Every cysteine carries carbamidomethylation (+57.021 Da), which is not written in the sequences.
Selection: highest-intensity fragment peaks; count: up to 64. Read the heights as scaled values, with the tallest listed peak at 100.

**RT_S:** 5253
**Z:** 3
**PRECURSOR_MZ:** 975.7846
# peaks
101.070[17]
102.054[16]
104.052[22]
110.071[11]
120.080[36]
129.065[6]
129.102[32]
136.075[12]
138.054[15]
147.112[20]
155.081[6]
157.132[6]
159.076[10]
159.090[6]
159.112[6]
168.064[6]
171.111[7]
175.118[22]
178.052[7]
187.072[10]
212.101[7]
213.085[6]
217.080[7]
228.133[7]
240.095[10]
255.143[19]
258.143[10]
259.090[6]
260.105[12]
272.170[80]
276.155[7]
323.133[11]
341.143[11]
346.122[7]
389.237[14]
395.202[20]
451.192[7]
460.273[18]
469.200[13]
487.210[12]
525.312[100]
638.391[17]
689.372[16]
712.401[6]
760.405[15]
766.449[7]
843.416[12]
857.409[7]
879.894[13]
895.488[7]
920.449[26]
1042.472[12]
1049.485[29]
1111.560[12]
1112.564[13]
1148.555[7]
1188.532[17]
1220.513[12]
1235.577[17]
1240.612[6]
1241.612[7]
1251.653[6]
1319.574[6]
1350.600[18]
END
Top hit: AVIKNADMSEEMQQDSVECATQALEK (prob. 99%)
Mods: only the fixed ones; Elemental formula: C118H197N33O47S3; Monoisotopic mass: 2924.3202 Da; Precursor error: +4.0 ppm; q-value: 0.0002; Protein: Dynein light chain 1, cytoplasmic (Dynll1, P63168); Position in protein: 6-31; Taxon: Mus musculus; Residues the ladder does not order: A1-V2, I3-D7, M8-E11, T21-Q22
Explained peaks:
- 101.070: imm(Q)
- 102.054: imm(E)
- 104.052: imm(M)
- 129.102: y1-H2O
- 147.112: y1
- 171.111: b2
- 258.143: y2-H2O
- 276.155: y2
- 346.122: int. SEE
- 389.237: y3
- 460.273: y4
- 689.372: y6
- 712.401: b7
- 760.405: y7
- 920.449: y8
- 1042.472: b10-NH3
- 1049.485: y9
- 1148.555: y10
- 1188.532: b11
- 1235.577: y11
- 1319.574: b12
- 1350.600: y12

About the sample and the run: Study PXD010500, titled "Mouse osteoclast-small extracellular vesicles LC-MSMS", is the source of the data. The sample derives from Mus musculus. The protease here was trypsin. Note that the instrument was Q Exactive.